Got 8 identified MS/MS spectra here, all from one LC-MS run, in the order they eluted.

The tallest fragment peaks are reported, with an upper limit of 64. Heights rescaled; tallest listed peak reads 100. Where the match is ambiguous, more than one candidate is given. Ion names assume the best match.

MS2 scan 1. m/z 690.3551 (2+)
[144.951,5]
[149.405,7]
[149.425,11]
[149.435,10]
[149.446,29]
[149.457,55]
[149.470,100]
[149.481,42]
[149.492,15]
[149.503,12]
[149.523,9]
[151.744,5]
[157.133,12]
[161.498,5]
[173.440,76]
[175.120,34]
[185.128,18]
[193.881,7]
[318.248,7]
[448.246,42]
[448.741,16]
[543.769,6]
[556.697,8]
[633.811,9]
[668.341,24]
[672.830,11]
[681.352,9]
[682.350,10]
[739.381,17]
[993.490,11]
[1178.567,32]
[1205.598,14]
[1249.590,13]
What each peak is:
175.120  y1
448.246  y4
739.381  y6
633.811  y11 2+
185.128  b2
1205.598  b11
993.490  y8-NH3
1178.567  y10-NH3
1249.590  y11-NH3
543.769  b10-H2O 2+
157.133  a2
681.352  prec-H2O 2+
Candidates, best first:
1. IAGQDRYQTATR	probable

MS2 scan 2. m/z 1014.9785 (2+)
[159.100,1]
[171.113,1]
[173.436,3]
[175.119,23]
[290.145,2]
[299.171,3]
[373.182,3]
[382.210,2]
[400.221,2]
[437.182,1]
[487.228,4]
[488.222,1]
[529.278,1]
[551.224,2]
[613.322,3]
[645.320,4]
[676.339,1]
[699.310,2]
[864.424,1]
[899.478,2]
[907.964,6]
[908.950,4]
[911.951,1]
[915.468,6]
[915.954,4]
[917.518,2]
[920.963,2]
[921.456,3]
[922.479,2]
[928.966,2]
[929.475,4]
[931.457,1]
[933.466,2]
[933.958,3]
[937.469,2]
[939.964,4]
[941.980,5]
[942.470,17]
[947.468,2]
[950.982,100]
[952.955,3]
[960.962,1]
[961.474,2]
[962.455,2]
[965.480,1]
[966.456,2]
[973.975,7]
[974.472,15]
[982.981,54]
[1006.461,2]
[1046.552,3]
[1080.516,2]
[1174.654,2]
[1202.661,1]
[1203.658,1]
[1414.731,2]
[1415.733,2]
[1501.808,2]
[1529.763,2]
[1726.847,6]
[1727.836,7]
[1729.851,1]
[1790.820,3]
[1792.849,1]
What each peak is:
175.119  y1
290.145  y2
437.182  y3
551.224  y4
171.113  b2
299.171  b3
400.221  b4
917.518  b8
1046.552  b9
1202.661  b10
373.182  y3-CH4SO
487.228  y4-CH4SO
382.210  b4-H2O
529.278  b5-H2O
1414.731  b12-CH4SO
1174.654  a10
982.981  prec-CH4SO 2+
1006.461  prec-NH3 2+
1203.658  b10 13C
1415.733  b12-CH4SO 13C
Candidates, best first:
1. AVQTFEKLERM(ox)ENM(ox)DR	probable

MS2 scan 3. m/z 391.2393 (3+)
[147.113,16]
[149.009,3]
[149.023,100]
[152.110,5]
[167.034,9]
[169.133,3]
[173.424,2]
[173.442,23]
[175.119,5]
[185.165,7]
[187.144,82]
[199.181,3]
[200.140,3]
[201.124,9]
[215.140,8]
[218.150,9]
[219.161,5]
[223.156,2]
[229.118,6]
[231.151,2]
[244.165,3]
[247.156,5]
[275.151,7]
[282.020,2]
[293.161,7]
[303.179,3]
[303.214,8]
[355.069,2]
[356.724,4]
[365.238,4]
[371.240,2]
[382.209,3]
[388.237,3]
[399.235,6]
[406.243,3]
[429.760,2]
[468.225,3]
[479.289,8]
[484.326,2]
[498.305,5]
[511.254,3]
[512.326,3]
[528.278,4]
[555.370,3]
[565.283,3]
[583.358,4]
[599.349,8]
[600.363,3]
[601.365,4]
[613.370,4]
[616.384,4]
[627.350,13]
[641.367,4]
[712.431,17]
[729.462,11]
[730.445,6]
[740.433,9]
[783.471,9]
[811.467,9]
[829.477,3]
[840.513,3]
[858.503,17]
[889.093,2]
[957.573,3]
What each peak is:
147.113  y1
218.150  y2
616.384  y5
729.462  y6
365.238  y6 2+
858.503  y7
429.760  y7 2+
957.573  y8
479.289  y8 2+
215.140  b2
712.431  b6
356.724  b6 2+
200.140  y2-H2O
201.124  y2-NH3
599.349  y5-NH3
187.144  a2
399.235  int. ELR
498.305  int. VELR
528.278  int. ELRE
Candidates, best first:
1. TLVELREIAK	confident

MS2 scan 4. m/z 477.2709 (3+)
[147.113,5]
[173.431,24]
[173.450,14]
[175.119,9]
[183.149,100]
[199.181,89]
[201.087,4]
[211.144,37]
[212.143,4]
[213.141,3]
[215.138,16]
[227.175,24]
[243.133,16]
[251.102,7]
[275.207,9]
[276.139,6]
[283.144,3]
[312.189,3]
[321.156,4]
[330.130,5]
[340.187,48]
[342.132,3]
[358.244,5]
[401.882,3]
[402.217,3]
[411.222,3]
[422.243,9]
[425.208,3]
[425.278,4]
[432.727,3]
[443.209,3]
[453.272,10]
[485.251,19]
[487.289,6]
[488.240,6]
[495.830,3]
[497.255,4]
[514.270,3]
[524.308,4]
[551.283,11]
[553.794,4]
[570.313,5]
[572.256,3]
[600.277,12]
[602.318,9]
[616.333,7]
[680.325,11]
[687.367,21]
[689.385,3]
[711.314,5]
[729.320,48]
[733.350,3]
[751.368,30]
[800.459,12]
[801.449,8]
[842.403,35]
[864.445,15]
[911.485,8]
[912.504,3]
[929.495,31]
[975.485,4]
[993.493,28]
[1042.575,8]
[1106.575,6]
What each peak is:
147.113  y1
275.207  y2
422.243  y3
551.283  y4
680.325  y5
751.368  y6
864.445  y7
432.727  y7 2+
993.493  y8
497.255  y8 2+
1106.575  y9
553.794  y9 2+
602.318  y10 2+
401.882  y10 3+
227.175  b2
358.244  y3-CH4SO
487.289  y4-CH4SO
616.333  y5-CH4SO
687.367  y6-CH4SO
733.350  y6-H2O
929.495  y8-CH4SO
975.485  y8-H2O
488.240  y8-H2O 2+
1042.575  y9-CH4SO
199.181  a2
330.130  int. AEE
340.187  int. PIE
453.272  int. LPIE
524.308  int. PIEIA
402.217  y10 3+ 13C
Candidates, best first:
1. ILPIEIAEEM(ox)KK	confident

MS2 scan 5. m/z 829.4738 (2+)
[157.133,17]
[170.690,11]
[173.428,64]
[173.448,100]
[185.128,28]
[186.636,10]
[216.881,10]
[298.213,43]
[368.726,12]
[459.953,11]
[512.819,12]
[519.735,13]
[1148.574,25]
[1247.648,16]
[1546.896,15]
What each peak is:
1148.574  y11
1247.648  y12
185.128  b2
298.213  b3
157.133  a2
Candidates, best first:
1. AILIVSGLEGDSKEVK	probable

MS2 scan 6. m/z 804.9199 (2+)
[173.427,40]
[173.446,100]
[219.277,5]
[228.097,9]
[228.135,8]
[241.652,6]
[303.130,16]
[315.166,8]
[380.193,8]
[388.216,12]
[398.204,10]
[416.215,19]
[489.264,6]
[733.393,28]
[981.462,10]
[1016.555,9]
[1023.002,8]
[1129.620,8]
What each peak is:
489.264  y4
733.393  y6
981.462  y8
303.130  b4
416.215  b5
1129.620  y10-CH4SO
228.097  b3-H2O
398.204  b5-H2O
388.216  a5
228.135  int. GGI
315.166  int. SGGI
Candidates, best first:
1. TSGGIIVTM(ox)PFVNEK	probable

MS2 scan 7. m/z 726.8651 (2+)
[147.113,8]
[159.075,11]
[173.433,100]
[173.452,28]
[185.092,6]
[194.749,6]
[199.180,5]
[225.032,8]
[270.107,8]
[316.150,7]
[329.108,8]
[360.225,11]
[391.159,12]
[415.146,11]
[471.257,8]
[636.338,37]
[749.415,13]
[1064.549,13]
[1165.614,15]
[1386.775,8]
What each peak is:
147.113  y1
360.225  y3
636.338  y5
749.415  y6
1064.549  y9
1165.614  y10
159.075  b2
471.257  y4-H2O
270.107  b3-H2O
316.150  int. SDL
391.159  int. FEN
Candidates, best first:
1. GTETSDLIFENVK	confident

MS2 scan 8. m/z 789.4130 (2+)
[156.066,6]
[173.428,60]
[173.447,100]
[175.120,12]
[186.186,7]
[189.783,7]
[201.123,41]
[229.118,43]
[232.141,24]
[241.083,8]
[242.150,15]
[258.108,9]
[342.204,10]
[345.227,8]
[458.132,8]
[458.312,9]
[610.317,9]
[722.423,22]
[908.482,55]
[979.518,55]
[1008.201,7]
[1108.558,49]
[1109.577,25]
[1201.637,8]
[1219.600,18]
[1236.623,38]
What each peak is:
175.120  y1
232.141  y2
345.227  y3
458.312  y4
722.423  y6
908.482  y8
979.518  y9
1108.558  y10
1236.623  y11
229.118  b2
342.204  b3
1219.600  y11-NH3
201.123  a2
242.150  int. IQ
258.108  int. QE
Candidates, best first:
1. DIIQEAGETYLIGR	confident

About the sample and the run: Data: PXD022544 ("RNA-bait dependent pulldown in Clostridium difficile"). Taxon: Clostridioides difficile 630. Recorded for this sample: strain: 630; material: cell lysate; extract: RNA-bait pull-down eluate (streptavidin beads). Proteolytic enzyme: trypsin. Mass spectrometer: Orbitrap Fusion. Fragmentation method: HCD.